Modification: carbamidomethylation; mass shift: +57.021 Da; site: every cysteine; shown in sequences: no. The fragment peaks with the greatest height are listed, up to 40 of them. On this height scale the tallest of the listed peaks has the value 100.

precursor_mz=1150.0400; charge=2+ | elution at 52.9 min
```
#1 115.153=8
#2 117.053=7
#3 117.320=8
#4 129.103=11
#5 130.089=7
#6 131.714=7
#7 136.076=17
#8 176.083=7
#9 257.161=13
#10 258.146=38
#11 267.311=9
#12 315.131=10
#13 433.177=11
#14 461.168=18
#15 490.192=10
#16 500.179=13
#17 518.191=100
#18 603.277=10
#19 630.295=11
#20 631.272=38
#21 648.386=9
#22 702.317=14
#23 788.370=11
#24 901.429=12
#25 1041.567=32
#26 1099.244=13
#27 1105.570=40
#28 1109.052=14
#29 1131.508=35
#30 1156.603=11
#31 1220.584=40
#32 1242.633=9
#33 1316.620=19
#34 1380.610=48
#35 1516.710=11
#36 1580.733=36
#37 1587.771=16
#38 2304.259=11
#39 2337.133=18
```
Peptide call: QGEYGLASICN[+0.9840]GGGGASAM[+15.9949]LIQK
Probability correct: 90%
Mods: deamidation on N11 and oxidation on M19
Elemental formula: C95H155N27O35S2
Intensity explained: 72%
Bonds covered: 6 of 22
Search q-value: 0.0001
Protein: Acetyl-CoA acetyltransferase, mitochondrial (ACAT1, P24752)
Location: 404-426
Species: Homo sapiens
Precursor neutral mass: 2298.065 Da
Stretches of unproven order: Q1-E3, Y4-A7, S8-I9, G12-A18, M19-K23
Interpreted peaks:
129.103: y1-18
130.089: y1-17
136.076: Imm-Y
257.161: y2-18
258.146: y2-17
315.131: b3
461.168: b4-17
518.191: b5-17
630.295: b6-18
631.272: b6-17
648.386: y5
702.317: b7-17
788.370: b8-18
901.429: b9-18
1041.567: y12-64
1105.570: y12
1220.584: y13
1316.620: y14-64
1380.610: y14
1580.733: y16
1587.771: y17-64

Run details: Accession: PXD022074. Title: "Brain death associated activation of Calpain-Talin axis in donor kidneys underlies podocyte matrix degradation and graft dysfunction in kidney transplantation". Organism of origin: Homo sapiens. Recorded for this sample: run type: fraction series; material: kidney cortex biopsy, pooled; fraction: gel slice 15. Enzyme: trypsin. Instrument used: Q Exactive HF.